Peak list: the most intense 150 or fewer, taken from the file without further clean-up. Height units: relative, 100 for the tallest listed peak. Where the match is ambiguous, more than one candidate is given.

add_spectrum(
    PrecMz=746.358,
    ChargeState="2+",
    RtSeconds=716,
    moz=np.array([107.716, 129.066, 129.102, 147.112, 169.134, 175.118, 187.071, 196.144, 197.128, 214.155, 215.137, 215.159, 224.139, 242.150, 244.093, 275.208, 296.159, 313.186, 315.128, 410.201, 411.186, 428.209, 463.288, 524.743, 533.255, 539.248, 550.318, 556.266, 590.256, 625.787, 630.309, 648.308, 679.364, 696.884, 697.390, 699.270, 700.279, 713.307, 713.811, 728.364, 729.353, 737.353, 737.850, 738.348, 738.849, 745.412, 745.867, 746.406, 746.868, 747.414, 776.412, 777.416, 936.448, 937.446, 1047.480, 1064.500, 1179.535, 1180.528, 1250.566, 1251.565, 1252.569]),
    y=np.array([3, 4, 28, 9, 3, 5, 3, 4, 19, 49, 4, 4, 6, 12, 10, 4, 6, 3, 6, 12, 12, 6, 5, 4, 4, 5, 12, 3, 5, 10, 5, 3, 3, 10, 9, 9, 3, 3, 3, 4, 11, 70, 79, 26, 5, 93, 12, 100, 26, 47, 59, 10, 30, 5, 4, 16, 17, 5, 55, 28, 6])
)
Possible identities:
  QIADQC[Carbamidomethyl]PESSTKK - near certain
Bond coverage: 10 of 12
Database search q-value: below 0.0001
Precursor neutral mass: 1490.701 Da
Stretches of unproven order: Q1-I2, S10-T11
Fragment annotation: y1 = 147.112 | y2 = 275.208 | y4 = 463.288 | y5 = 550.318 | y6 = 679.364 | y7 = 776.412 | y8 = 936.448 | y9 = 1064.500 | y10 = 1179.535 | y11 = 1250.566 | y11^2 = 625.787 | b2 = 242.150 | b3 = 313.186 | b4 = 428.209 | b5 = 556.266 | y1-H2O = 129.102 | y9-NH3 = 1047.480 | b2-H2O = 224.139 | b3-NH3 = 296.159 | b4-H2O = 410.201 | b4-NH3 = 411.186 | b5-NH3 = 539.248 | b6-NH3 = 699.270 | a2 = 214.155 | precursor-H2O^2 = 737.353 | precursor-NH3^2 = 737.850 | int AD = 187.071 | int DQ = 244.093 | int ADQ = 315.128 | int PESSTK = 630.309 | a2 iso1 = 215.159 | b6-NH3 iso1 = 700.279 | precursor-NH3^2 iso1 = 738.348 | precursor-NH3^2 iso2 = 738.849 | y7 iso1 = 777.416 | y8 iso1 = 937.446 | y10 iso1 = 1180.528 | y11 iso1 = 1251.565 | y11 iso2 = 1252.569

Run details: Material from Nasonia vitripennis was analysed. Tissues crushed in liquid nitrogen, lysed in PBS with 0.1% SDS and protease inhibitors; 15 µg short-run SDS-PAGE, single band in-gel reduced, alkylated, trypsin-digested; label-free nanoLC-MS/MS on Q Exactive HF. The protein sample was treated with trypsin for digestion. The instrument used was Q Exactive HF.